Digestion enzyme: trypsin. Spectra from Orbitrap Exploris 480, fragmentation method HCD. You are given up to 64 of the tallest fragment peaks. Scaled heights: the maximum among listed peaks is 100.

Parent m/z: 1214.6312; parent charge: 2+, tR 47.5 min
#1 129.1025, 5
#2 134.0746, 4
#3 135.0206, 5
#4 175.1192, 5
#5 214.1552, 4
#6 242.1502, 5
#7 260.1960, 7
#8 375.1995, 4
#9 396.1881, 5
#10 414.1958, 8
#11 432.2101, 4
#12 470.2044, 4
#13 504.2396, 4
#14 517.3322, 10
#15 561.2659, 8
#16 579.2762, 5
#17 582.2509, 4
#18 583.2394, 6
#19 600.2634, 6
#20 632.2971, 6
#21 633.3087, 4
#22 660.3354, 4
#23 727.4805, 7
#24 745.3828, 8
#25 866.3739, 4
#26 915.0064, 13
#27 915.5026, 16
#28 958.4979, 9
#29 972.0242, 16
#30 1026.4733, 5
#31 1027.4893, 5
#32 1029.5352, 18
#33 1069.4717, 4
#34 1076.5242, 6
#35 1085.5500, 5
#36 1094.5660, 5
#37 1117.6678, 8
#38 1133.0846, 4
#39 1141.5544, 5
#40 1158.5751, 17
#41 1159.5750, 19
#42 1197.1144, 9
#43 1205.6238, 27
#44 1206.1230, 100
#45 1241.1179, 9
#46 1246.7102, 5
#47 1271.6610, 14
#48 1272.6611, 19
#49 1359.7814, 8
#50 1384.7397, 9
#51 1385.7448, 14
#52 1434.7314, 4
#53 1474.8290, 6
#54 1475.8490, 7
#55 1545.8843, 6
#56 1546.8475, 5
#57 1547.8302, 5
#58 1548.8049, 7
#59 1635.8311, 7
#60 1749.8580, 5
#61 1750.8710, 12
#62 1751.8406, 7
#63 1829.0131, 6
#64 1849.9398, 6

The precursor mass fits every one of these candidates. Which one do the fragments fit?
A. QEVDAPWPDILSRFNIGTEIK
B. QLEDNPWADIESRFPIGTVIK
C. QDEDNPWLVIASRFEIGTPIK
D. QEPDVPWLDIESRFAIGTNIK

B (QLEDNPWADIESRFPIGTVIK).

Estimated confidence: 99%
Matched peaks: y2 (260.20), y5 (517.33), y7 (727.48), y10 (1117.67), y11 (1246.71), y12 (1359.78), y13 (1474.83), y14 (1545.88), y16 (1829.01), y16 2+ (915.01), y17 2+ (972.02), y18 2+ (1029.54), b2 (242.15), b5 (600.26), b9 (1069.47), b20 2+ (1141.55), y1-H2O (129.10), y19-NH3 2+ (1085.55), b5-H2O (582.25), b5-NH3 (583.24), b7-NH3 (866.37), b19-NH3 2+ (1076.52), b20-NH3 2+ (1133.08), a2 (214.16), precursor-H2O 2+ (1205.62), precursor-NH3 2+ (1206.12), internal-PWAD (470.20), y16 2+ isotope (915.50)
Another precursor seems to contribute: TGTTAFVDSYLLEANVLQEAER (2+, m/z 1214.11): y1 (175.12), y3 (375.20), b5 (432.21), y4 (504.24), b6 (579.28), y5 (632.30), y6 (745.38), y8 (958.50), y10 (1158.58), y11 (1271.66), y12 (1384.74), y15 (1749.86)